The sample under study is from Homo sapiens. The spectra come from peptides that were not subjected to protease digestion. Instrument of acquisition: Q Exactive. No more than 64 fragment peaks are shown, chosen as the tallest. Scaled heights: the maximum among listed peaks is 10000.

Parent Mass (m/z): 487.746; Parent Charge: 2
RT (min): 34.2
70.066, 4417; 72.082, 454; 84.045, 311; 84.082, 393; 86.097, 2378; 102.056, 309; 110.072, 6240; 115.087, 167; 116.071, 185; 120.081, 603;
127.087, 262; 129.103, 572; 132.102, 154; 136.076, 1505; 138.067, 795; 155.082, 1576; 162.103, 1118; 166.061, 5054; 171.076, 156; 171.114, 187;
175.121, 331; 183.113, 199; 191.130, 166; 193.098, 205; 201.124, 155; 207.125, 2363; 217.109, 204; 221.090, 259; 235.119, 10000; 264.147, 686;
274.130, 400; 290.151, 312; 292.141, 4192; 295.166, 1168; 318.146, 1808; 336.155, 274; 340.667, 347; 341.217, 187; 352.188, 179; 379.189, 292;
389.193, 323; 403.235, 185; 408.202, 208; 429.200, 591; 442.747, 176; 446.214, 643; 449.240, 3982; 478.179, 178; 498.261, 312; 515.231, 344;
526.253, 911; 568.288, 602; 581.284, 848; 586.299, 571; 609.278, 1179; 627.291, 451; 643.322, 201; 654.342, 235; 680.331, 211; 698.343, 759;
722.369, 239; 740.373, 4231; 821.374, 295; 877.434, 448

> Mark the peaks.
b_2 235.119; imm(H) 110.072; imm(P) 70.066; y_7 740.373; internal-HPG 292.141; y_4 449.240; imm(L/I) 86.097; a_2 207.125; internal-PGY 318.146; internal-PG 155.082; imm(Y) 136.076; internal-PGHPGY 609.278; y_2 295.166; b_5 526.253; internal-PGHPG 446.214; internal-HPGH 429.200; y_5 586.299; y_8 877.434; b_7^2+ 340.667; b_4 389.193; a_5 498.261; internal-PG-CO 127.087; internal-GY 221.090; b_7 680.331; internal-GY-CO 193.098; b_2-H2O 217.109; y_6 643.322; y_3 352.188; y_1 132.102

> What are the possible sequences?
PHPGHPGYI
Conf.: 0.99

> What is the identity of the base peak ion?
The peak at m/z 235.119 is the ion b_2, which here means the first 2 residues (PH), charge 1+.

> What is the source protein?
Amelogenin, X isoform (AMELX, Q99217), residues 21 to 29; number of other genes with the same peptide: 1.

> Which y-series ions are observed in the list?
y1, y2, y3, y4, y5, y6, y7 and y8.